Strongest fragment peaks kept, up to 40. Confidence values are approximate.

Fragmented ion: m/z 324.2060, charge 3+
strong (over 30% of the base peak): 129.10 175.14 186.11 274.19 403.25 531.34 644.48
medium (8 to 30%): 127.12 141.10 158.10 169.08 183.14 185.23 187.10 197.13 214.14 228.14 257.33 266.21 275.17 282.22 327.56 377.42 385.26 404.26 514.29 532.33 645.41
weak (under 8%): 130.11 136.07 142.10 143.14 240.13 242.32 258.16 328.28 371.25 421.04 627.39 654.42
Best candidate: INVIKEVR
Probability correct: 99%
Calculated mass: 969.5971 Da; Mass error: -1.0 ppm; Share of listed intensity explained: 52%; Bond coverage: 6 of 7; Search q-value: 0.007; Measured neutral mass: 969.596 Da; Residues whose order the peaks leave open: I1-N2
Annotated peaks: y1 +R = 175.14, y2 +V = 274.19, y3 +E = 403.25, y4 +K = 531.34, y4^2 = 266.21, y5 +I = 644.48, b2 +IN = 228.14, y1-NH3 = 158.10, y3-H2O = 385.26, y4-NH3 = 514.29, y4-H2O^2 = 257.33, y5-NH3 = 627.39, y3+i = 404.26, y4+i = 532.33, y5+i = 645.41

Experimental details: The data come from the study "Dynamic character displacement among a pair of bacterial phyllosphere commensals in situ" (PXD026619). Species listed for the study: Rhizobium sp. Leaf68 and Sphingomonas sp. Leaf257. Enzyme used for proteolysis: trypsin. For these measurements the instrument was Orbitrap Fusion and fragmentation was done by HCD. Fragments were measured at unit resolution, so match them within 0.5 m/z.